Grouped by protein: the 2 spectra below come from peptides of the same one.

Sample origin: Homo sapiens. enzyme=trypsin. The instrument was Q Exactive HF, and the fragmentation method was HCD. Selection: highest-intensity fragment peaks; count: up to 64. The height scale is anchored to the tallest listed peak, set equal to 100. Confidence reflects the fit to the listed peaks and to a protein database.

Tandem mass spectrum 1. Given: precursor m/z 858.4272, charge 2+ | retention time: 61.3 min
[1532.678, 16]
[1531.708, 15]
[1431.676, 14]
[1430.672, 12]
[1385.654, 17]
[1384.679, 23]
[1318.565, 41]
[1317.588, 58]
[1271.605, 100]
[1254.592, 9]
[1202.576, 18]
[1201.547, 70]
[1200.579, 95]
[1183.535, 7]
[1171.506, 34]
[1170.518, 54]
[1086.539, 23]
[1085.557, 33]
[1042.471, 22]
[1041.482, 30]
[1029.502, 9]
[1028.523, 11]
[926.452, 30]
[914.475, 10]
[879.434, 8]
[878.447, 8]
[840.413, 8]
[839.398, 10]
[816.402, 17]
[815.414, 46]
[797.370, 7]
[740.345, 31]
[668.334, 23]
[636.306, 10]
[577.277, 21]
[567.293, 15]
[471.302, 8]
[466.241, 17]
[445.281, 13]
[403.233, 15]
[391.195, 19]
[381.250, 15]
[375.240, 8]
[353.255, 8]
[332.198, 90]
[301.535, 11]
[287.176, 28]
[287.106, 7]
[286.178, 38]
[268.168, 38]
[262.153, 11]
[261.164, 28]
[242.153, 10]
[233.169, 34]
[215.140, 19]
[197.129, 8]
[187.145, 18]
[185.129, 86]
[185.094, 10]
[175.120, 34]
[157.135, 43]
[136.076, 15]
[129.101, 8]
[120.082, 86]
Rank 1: ALTLFEDSVYWTDR
Certainty: almost certain, 99%
Ions assigned: {"185.129": "b2", "120.082": "imm. F", "1317.588": "y10", "1170.518": "y9", "157.135": "a2", "268.168": "b3-18", "286.178": "b3", "175.120": "y1", "740.345": "y5", "926.452": "y7", "1041.482": "y8", "577.277": "y4", "391.195": "y3", "1531.708": "y12", "136.076": "imm. Y", "381.250": "b4-18", "1431.676": "y11 isotope", "1430.672": "y11", "839.398": "y6"}

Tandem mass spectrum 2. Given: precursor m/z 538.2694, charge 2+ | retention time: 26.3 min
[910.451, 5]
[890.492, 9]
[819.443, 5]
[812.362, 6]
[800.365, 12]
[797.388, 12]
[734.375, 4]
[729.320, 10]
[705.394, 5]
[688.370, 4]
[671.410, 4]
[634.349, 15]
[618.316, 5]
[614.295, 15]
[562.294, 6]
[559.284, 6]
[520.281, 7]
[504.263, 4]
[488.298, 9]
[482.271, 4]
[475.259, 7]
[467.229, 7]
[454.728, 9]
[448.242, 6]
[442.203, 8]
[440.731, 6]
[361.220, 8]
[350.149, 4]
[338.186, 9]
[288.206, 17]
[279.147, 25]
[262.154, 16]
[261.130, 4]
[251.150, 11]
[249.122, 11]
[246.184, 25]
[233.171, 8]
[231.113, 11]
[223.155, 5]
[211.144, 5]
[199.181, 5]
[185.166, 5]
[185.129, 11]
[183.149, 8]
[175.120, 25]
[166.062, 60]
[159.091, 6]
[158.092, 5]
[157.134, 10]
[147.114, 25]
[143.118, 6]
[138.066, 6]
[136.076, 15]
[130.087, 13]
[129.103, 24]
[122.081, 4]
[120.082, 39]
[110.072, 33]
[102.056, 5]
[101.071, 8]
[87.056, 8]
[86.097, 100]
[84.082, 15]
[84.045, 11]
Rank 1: (+27.99)-HIYWSDVK
Certainty: highly likely, 90%
Ions assigned: {"86.097": "imm. L/I", "166.062": "b1", "110.072": "imm. H", "147.114": "y1", "279.147": "b2", "246.184": "y2", "129.103": "y1-18", "84.082": "imm. K-17", "136.076": "imm. Y", "130.087": "y1-17", "797.388": "y6", "251.150": "a2", "159.091": "imm. W", "448.242": "y4", "138.066": "a1", "350.149": "internal-YW"}

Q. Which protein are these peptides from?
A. Low-density lipoprotein receptor-related protein 2 (LRP2, P98164).